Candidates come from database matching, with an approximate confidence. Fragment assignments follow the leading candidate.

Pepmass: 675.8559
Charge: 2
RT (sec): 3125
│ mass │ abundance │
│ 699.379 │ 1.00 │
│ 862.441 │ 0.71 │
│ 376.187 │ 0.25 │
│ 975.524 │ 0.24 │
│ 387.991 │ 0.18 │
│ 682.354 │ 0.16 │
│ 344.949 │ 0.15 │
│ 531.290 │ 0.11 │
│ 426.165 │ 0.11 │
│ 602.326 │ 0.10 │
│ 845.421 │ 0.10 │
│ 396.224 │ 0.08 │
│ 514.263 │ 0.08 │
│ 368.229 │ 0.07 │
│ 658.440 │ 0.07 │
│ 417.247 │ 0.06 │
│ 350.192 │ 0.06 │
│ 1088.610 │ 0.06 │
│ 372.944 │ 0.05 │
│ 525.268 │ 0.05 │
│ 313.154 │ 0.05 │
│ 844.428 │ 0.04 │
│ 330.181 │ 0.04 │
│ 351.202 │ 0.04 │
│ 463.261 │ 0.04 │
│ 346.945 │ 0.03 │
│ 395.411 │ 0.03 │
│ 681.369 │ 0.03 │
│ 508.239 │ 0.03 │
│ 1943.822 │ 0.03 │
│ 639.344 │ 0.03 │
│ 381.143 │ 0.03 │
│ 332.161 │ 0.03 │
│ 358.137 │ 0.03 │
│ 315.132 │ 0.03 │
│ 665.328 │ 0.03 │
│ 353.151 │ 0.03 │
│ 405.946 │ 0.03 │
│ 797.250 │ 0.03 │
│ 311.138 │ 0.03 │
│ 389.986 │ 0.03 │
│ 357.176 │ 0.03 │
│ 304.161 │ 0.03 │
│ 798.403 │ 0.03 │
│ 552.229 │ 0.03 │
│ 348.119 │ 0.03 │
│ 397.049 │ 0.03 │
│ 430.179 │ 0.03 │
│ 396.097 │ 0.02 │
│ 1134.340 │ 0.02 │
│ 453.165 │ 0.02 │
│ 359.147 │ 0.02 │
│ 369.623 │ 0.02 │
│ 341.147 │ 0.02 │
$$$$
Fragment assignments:
m/z 304.161: y2+ +ER
m/z 417.247: y3+ +L
m/z 531.290: y4+ +N
m/z 602.326: y5+ +A
m/z 699.379: y6+ +P
m/z 350.192: y6++
m/z 862.441: y7+ +Y
m/z 975.524: y8+ +I
m/z 1088.610: y9+ +L
m/z 376.187: b3+ +FDL
m/z 514.263: y4-NH3+
m/z 681.369: y6-H2O+
m/z 682.354: y6-NH3+
m/z 844.428: y7-H2O+
m/z 845.421: y7-NH3+
m/z 332.161: internal-YPA
m/z 357.176: internal-NLE
m/z 396.224: internal-PANL
m/z 525.268: internal-PANLE
Peptide candidates: {"FDLIYPANLER": "99%"}
PTMs: none; Calculated monoisotopic mass: 1349.6980 Da; Mass error: -0.5 ppm; Observed mass: 1349.697 Da; Order not shown by the fragments: F1-D2, E10-R11

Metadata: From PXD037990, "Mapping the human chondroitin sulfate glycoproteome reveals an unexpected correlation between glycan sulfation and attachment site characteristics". Glycoproteomic method development for site-specific sequencing of chondroitin sulfate chains on proteoglycan core proteins from human urine of healthy individuals. Enriched glycopeptides from one urine sample were partially (30 s) or exhaustively (3 h) depolymerized with chondroitinase ABC, and a second sample was treated with heparinase only to analyse intact chondroitin sulfate glycopeptides. The sample: organism: Homo sapiens; material: urine; clinical group: healthy; extract: strong anion exchange enriched chondroitin sulfate glycopeptides. Peptides were produced with trypsin as the protease. These are HCD spectra acquired on Orbitrap Fusion.